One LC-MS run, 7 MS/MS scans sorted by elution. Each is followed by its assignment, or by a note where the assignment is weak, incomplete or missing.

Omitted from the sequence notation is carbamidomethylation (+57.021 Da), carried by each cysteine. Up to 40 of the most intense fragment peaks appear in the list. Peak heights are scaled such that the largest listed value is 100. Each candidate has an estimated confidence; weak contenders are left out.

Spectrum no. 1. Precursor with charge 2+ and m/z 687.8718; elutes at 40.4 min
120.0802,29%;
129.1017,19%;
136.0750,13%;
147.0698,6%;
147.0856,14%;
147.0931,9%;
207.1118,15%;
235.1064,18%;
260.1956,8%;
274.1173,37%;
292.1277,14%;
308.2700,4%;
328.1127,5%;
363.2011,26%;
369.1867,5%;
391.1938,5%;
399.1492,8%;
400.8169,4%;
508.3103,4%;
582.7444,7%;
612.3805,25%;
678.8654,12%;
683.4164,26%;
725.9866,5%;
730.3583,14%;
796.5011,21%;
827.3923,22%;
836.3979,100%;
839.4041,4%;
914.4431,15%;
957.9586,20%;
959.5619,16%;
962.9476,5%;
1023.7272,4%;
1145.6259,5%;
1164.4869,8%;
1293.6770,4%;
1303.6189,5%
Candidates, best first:
- QTDAYLAPVQLR - 0.90
Mods: none | Explained intensity: 23% | Bond coverage: 5 of 11 | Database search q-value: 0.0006 | Order taken from the database: Q1-T2, D3-A4, P8-R12
Peak annotations: y6 at 683.4164 | y5 at 612.3805 | y7 at 796.5011 | y8 at 959.5619 | imm(Y) at 136.0750 | precursor-H2O++ at 678.8654 | b4-NH3 at 399.1492 | b3-NH3 at 328.1127 | y10 at 1145.6259

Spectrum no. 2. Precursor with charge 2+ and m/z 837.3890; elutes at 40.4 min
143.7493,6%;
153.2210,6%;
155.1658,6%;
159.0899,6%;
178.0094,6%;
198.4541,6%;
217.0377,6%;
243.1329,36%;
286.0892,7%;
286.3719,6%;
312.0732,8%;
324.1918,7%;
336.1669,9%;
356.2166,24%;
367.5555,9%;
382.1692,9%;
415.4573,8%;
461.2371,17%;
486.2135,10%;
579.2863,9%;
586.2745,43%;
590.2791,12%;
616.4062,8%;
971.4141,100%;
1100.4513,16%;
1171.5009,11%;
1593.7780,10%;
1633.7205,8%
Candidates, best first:
- IEIFAEPQCPPCGR - 0.90
Mods: only the fixed ones | Explained intensity: 63% | Bond coverage: 6 of 13 | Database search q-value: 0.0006 | Order taken from the database: I1-E2, P7-C9, P10-R14
Peak annotations: y8 at 971.4141 | y5 at 586.2745 | b2 at 243.1329 | b3 at 356.2166 | internal EIFA at 461.2371 | y9 at 1100.4513 | y10 at 1171.5009 | y8++ at 486.2135

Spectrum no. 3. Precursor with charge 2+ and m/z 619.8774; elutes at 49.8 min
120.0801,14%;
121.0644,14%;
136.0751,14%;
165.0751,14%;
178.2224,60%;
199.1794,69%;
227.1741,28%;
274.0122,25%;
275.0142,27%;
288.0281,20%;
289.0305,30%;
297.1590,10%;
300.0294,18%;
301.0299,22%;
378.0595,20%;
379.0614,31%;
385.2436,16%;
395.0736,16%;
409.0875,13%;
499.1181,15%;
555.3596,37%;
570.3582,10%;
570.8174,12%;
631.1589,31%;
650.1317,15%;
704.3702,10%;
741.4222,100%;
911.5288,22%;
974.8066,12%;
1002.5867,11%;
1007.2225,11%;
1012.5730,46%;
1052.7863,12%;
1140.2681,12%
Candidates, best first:
- LITGIGEPLLGR - 0.90
Mods: none | Explained intensity: 34% | Bond coverage: 4 of 11 | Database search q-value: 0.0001 | Order taken from the database: G6-R12
Peak annotations: y7 at 741.4222 | a2 at 199.1794 | y10 at 1012.5730 | b2 at 227.1741 | y9 at 911.5288 | b4 at 385.2436

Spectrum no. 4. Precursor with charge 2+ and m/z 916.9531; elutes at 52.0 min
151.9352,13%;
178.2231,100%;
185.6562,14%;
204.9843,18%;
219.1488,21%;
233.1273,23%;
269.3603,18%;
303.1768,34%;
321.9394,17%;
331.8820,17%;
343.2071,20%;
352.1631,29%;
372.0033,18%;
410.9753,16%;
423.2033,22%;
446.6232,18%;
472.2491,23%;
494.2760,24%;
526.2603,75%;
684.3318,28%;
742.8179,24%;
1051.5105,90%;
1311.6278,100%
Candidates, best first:
- VFGFAPYPGVNPDEPAR - 0.90
Mods: none | Explained intensity: 54% | Bond coverage: 5 of 16 | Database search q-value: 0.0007 | Order taken from the database: V1-A5, P6-Y7, P8-N11, P12-D13, P15-R17
Peak annotations: y12 at 1311.6278 | y10 at 1051.5105 | y10++ at 526.2603 | internal FGF at 352.1631 | y6 at 684.3318 | y4 at 472.2491 | internal FGFA at 423.2033 | a2 at 219.1488 | y3 at 343.2071

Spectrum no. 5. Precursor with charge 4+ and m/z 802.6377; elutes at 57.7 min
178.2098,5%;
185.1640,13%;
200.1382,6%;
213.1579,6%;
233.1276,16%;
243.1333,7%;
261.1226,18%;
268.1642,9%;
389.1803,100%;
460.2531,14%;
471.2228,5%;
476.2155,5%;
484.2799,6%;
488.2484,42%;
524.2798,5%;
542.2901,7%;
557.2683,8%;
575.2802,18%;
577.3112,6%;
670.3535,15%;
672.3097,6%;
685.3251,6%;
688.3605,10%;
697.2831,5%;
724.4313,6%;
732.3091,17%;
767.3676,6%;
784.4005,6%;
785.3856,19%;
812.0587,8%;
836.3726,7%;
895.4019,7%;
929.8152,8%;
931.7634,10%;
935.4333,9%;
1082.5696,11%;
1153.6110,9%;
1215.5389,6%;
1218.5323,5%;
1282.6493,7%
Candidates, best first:
- ATLESICYQSRDVAEAMEADSGVHLDVLK - 0.60
- another sequence or form - 0.40
Peak annotations: y10 at 1082.5696 | y25+++ at 931.7634 | y11 at 1153.6110 | b3-H2O at 268.1642 | y12 at 1282.6493 | y11++ at 577.3112 | y6 at 724.4313 | y9++ at 484.2799

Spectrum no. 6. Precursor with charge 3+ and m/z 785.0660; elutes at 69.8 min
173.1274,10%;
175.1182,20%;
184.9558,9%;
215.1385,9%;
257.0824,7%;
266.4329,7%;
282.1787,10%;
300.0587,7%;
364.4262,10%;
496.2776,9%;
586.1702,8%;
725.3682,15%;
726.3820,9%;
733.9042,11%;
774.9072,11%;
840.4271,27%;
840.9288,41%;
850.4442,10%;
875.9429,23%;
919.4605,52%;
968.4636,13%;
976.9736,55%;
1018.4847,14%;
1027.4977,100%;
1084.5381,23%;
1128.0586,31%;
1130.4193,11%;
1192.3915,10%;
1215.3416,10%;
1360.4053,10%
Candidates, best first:
- VSITDSAMVAAATLADRYINDR - 0.90
Mods: none | Explained intensity: 67% | Bond coverage: 8 of 21 | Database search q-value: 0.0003 | Order taken from the database: V1-I3, A10-D21
Peak annotations: y19++ at 1027.4977 | y18++ at 976.9736 | y17++ at 919.4605 | y15++ iso1 at 840.9288 | y15++ at 840.4271 | y16++ at 875.9429 | y1 at 175.1182 | y13++ at 725.3682 | y19-H2O++ at 1018.4847 | y18-NH3++ at 968.4636 | y14++ at 774.9072 | b3-H2O at 282.1787 | internal IT at 215.1385

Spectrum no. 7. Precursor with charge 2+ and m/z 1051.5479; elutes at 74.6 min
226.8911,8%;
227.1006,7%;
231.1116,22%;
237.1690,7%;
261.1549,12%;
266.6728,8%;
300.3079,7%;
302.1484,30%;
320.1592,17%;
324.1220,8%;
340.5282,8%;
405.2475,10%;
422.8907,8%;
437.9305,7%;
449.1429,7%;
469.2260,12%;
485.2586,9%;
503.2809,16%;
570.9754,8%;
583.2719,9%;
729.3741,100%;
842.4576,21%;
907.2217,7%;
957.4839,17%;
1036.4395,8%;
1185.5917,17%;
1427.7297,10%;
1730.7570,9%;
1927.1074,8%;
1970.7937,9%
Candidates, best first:
- FTALLEEIDLDIPEELNK - 0.90
Mods: none | Explained intensity: 70% | Bond coverage: 8 of 17 | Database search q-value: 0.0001 | Order taken from the database: F1-A3, L4-E6, E7-I8, D9-L10, P13-E14, E15-L16, N17-K18
Peak annotations: y6 at 729.3741 | b3-H2O at 302.1484 | b2-H2O at 231.1116 | y7 at 842.4576 | y8 at 957.4839 | y10 at 1185.5917 | b3 at 320.1592 | y4 at 503.2809 | y2 at 261.1549 | internal IPEE at 469.2260 | y12 at 1427.7297 | internal PEELN at 583.2719 | internal LLEE at 485.2586 | internal PE at 227.1006

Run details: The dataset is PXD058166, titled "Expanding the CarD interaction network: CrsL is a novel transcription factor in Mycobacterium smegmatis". Species of origin: Mycolicibacterium smegmatis. Sample conditions: material: cells; genotype: ApeB-FLAG; treatment: anhydrotetracycline induction; dose: 10 ng/mL anhydrotetracycline; time: stationary phase (24 h); medium: Middlebrook 7H9 with 0.2% glycerol and 0.05% Tween 80; extract: anti-FLAG immunoprecipitation eluate. Proteolytic enzyme: trypsin. Fragmentation was carried out by HCD, with Orbitrap Fusion Lumos as the instrument.